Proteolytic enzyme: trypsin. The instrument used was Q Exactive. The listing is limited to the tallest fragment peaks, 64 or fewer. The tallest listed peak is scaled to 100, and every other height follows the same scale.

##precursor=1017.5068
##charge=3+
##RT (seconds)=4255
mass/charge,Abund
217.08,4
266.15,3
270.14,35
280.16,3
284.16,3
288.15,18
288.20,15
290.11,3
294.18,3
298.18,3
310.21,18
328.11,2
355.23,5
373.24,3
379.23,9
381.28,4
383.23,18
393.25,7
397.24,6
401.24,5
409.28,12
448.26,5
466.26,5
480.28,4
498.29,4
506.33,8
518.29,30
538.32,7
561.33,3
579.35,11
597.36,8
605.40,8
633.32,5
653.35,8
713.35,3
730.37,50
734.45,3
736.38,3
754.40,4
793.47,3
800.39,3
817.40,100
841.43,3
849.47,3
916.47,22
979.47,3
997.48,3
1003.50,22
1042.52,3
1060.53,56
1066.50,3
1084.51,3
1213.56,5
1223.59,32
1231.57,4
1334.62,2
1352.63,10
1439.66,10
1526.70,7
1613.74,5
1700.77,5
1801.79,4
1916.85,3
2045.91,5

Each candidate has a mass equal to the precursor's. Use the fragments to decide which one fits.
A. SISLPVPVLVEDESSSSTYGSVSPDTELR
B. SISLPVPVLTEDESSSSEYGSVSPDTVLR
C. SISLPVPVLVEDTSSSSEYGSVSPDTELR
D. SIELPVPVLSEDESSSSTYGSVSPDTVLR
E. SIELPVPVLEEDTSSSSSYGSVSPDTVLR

Final answer: C, SISLPVPVLVEDTSSSSEYGSVSPDTELR.

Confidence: 99%
Annotated peaks: [(288.20, "y2"), (518.29, "y4"), (633.32, "y5"), (730.37, "y6"), (817.40, "y7"), (916.47, "y8"), (1003.50, "y9"), (1060.53, "y10"), (1223.59, "y11"), (1352.63, "y12"), (1439.66, "y13"), (1526.70, "y14"), (1613.74, "y15"), (1700.77, "y16"), (1801.79, "y17"), (1916.85, "y18"), (288.15, "b3"), (401.24, "b4"), (498.29, "b5"), (597.36, "b6"), (793.47, "b8"), (713.35, "y6-NH3"), (800.39, "y7-NH3"), (1042.52, "y10-H2O"), (1334.62, "y12-H2O"), (270.14, "b3-H2O"), (383.23, "b4-H2O"), (480.28, "b5-H2O"), (579.35, "b6-H2O"), (373.24, "a4"), (217.08, "int DT"), (266.15, "int VSP-H2O"), (280.16, "int SLP-H2O"), (284.16, "int VSP"), (294.18, "int PVP"), (298.18, "int SLP"), (310.21, "int LPV"), (393.25, "int PVPV"), (397.24, "int SLPV"), (409.28, "int VPVL"), (506.33, "int PVPVL"), (538.32, "int PVLVE"), (605.40, "int PVPVLV"), (653.35, "int PVLVED")]